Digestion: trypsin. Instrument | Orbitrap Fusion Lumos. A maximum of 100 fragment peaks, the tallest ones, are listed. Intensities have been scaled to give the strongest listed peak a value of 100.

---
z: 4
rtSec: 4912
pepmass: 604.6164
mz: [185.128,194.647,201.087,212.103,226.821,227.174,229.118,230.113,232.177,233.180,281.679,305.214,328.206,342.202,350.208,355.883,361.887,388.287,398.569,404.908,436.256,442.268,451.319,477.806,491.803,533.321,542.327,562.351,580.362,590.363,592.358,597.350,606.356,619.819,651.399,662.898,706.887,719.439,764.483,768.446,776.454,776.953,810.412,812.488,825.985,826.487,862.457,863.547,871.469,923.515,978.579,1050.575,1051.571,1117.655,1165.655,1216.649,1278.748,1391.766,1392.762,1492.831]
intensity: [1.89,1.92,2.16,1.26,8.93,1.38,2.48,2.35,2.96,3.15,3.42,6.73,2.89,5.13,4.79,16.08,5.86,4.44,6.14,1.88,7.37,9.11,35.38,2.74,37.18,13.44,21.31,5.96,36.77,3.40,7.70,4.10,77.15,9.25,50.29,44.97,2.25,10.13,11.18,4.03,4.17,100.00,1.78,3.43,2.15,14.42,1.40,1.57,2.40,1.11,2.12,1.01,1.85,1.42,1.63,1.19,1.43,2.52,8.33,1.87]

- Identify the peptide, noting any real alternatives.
  (tmtpro)-MNK(tmtpro)TQLIDVIAEK(tmtpro)
Estimated confidence: 0.99

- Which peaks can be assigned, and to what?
  185.128 (int(IA)); 201.087 (int(AE)); 212.103 (int(TQ-H2O)); 227.174 (int(LI)); 229.118 (int(ID)); 230.113 (int(TQ)); 281.679 (y2-H2O++); 305.214 (intact tag); 342.202 (int(LID)); 436.256 (b1); 451.319 (y1); 491.803 (b3++); 533.321 (b4-H2O++); 542.327 (b4++); 562.351 (y2-H2O); 580.362 (y2); 597.350 (b5-H2O++); 606.356 (b5++); 651.399 (y3); 662.898 (b6++); 719.439 (b7++); 764.483 (y4); 768.446 (b8-NH3++); 776.454 (int(NK(tmtpro)TQ)); 776.953 (b8++); 826.487 (b9++); 863.547 (y5); 978.579 (y6)

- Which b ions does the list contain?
  b1, b3, b4, b5, b6, b7, b8 and b9.

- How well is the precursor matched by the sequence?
  Since the calculated m/z is 604.6170, the error works out to -1.0 ppm.

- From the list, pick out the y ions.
  y1, y2, y3, y4, y5 and y6.

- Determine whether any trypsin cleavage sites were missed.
  The peptide has 1, after K3.